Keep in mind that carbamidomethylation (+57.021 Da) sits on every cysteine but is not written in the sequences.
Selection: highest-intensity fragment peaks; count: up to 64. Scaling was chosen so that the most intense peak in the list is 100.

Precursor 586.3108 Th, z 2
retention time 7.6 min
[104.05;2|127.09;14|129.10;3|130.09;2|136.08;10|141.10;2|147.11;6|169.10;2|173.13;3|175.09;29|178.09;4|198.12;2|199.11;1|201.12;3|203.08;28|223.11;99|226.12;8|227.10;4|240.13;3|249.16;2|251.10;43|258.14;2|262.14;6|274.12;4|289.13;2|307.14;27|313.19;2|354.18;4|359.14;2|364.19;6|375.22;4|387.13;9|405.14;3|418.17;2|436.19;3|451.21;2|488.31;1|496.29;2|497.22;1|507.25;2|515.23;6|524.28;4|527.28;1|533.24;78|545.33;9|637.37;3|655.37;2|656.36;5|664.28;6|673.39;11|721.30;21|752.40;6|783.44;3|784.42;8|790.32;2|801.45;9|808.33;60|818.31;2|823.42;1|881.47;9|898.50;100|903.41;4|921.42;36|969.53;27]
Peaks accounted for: 147.11 (y1); 262.14 (y2); 375.22 (y3); 488.31 (y4); 545.33 (y5); 673.39 (y6); 801.45 (y7); 898.50 (y8); 969.53 (y9); 203.08 (b2); 274.12 (b3); 129.10 (y1-H2O); 130.09 (y1-NH3); 655.37 (y6-H2O); 656.36 (y6-NH3); 783.44 (y7-H2O); 784.42 (y7-NH3); 881.47 (y8-NH3); 175.09 (a2); 354.18 (int(PQQ)); 524.28 (int(PQQGL)); 637.37 (int(PQQGLL)); 104.05 (Imm-M)
Assignment: AMAPQQGLLDK
How sure: 99%
Modified residues: none | Chemical formula: C50H86N14O16S | Calculated monoisotopic mass: 1170.6067 Da | Matched intensity: 36% | Bonds covered: 9 of 10 | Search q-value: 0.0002 | Observed mass: 1170.607 Da | Residues whose order the peaks leave open: A1-M2

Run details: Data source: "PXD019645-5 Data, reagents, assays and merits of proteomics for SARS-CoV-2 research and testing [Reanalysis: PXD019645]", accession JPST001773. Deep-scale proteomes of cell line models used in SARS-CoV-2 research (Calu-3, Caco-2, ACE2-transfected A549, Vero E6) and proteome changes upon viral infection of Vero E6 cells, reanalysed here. Proteolytic enzyme: trypsin. The instrument was Orbitrap Fusion Lumos.